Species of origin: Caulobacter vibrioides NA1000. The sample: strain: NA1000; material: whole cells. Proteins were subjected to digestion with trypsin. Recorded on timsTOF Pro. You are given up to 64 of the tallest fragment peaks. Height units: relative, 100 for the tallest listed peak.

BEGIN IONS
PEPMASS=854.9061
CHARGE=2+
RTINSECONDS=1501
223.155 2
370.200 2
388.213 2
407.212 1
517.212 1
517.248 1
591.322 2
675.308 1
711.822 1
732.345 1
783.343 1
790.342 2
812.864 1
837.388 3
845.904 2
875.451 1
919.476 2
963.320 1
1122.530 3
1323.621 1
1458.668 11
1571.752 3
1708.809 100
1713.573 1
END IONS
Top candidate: HIHEASDGAEALATMR - 0.99
Elemental formula: C70H113N23O25S; Calculated monoisotopic mass: 1707.7999 Da; Mass error: -1.3 ppm; Bonds covered: 8 of 15; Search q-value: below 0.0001; Protein: Two-component receiver protein CleE (cleE, A0A0H3CCP9); Species: Caulobacter vibrioides; Order taken from the database: A5-S6, G8-A11, L12-A13, T14-R16
Fragment ions: prec (1708.809) | y14 (1458.668) | y15 (1571.752) | b3-H2O (370.200) | b7 (790.342) | y9 (919.476) | b3 (388.213) | prec-H2O++ (845.904) | a2 (223.155) | y5 (591.322) | y3 (407.212) | b4 (517.248) | b6 (675.308)